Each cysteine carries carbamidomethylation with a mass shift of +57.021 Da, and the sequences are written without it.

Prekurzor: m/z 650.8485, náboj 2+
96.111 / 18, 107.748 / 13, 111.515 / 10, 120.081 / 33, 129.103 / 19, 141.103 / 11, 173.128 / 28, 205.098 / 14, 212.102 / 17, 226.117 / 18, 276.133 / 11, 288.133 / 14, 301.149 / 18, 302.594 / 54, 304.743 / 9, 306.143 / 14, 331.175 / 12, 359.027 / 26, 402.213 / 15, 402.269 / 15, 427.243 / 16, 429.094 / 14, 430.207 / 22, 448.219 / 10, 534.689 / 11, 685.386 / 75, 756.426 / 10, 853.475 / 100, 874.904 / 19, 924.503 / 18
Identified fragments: 120.081 F immonium, 129.103 y1-H2O, 205.098 b2, 226.117 internal APG, 288.133 b3-H2O, 301.149 internal GTAA, 306.143 b3, 402.269 y4, 427.243 y9++, 430.207 b5-H2O, 448.219 b5, 685.386 y7, 756.426 y8, 853.475 y9, 924.503 y10
Putative peptide: FGTAAPAPGEVGVK (confident)
Modified residues: none; Molecular formula: C59H93N15O18; Error: +0.1 ppm; Explained intensity: 60%; Bond coverage: 7 of 13; Source protein: SAP domain-containing protein (ASPBRDRAFT_402089, A0A1L9UXC0); Residues: 170-183; Measured neutral mass: 1299.682 Da; Residues the ladder does not order: F1-G2, P8-E10, V11-K14

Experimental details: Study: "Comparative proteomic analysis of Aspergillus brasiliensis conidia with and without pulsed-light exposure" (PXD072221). Taxonomy: Aspergillus brasiliensis CBS 101740. The proteins had been digested by trypsin. Instrument | Q Exactive HF.